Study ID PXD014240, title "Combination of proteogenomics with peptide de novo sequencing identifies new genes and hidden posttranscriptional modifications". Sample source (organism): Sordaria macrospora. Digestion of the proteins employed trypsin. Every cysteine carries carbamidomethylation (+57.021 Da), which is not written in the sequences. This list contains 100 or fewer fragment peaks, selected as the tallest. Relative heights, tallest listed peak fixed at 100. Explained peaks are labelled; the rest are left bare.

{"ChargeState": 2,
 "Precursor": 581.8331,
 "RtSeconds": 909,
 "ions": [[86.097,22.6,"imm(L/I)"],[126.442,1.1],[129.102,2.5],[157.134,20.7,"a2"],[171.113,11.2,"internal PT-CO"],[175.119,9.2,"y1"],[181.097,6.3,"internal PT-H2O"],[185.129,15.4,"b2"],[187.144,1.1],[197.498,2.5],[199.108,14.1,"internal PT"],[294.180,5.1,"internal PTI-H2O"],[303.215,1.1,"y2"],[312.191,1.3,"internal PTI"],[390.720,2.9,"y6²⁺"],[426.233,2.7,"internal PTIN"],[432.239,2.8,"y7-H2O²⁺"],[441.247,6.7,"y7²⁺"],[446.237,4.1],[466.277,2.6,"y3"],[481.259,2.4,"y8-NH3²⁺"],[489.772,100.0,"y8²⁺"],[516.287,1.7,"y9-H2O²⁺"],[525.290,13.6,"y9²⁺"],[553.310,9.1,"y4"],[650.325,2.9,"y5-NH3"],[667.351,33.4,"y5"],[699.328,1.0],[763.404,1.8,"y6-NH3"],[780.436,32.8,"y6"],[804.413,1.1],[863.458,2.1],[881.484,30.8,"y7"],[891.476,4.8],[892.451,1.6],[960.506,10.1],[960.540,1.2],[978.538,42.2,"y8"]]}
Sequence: IAPTINSYKR, firm
Chemical formula: C52H87N15O15 | Matched intensity: 92% | Bonds covered: 9 of 9 | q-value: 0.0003 | Protein match: Glutamine synthetase (SMACR_05987, A0A8S8ZW67) | Organism: Sordaria macrospora | Precursor neutral mass: 1161.652 Da | Order not fixed by the main ion series: none